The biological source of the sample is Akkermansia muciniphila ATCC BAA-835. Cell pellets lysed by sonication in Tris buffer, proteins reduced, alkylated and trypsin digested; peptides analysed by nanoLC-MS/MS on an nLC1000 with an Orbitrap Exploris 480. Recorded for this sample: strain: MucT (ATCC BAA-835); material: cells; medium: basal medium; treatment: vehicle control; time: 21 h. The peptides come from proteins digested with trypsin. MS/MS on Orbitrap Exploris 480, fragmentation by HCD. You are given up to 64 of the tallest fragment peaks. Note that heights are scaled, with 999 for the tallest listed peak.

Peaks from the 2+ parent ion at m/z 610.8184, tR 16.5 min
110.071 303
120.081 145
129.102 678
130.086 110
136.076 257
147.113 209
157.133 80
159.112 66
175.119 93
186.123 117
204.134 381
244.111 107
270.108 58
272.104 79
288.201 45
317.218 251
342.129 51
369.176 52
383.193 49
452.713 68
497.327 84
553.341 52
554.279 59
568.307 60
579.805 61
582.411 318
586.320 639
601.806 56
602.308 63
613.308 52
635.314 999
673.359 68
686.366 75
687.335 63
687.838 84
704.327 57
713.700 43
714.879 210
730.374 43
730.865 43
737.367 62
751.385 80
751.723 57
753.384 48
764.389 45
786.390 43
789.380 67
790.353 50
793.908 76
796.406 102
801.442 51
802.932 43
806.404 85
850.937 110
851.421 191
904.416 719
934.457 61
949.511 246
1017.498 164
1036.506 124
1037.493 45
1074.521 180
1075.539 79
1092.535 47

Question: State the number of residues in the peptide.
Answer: The peptide has 11 residues.

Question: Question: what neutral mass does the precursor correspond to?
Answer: That works out to 1219.622 Da: (m/z − 1.00728) × 2.

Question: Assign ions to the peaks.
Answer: y1+ +K (147.113), y2+ +G (204.134), y3+ +L (317.218), y6+ +PGD (586.320), y10++ (554.279), b5+ (635.314), b8+ +PGD (904.416), b8++ (452.713), b9+ +L (1017.498), b10+ +G (1074.521), y1-H2O+ (129.102), y1-NH3+ (130.086), y2-H2O+ (186.123), y6-H2O+ (568.307), parent-H2O++ (601.806), parent-NH3++ (602.308), DPG internal (270.108), PGDL internal (383.193), immonium Y (136.076)

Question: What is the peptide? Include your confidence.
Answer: LSRYDPGDLGK
Match confidence: very high

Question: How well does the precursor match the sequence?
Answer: From the calculated m/z, 610.8171, an error of +2.1 ppm follows.

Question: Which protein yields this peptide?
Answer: Polyphosphate kinase-2-related domain-containing protein (Amuc_0478, B2UNU6), residues 29 to 39.

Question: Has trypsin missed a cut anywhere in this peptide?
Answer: Yes, 1; the enzyme did not cut after R3.

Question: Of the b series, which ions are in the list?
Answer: b5, b8, b9 and b10.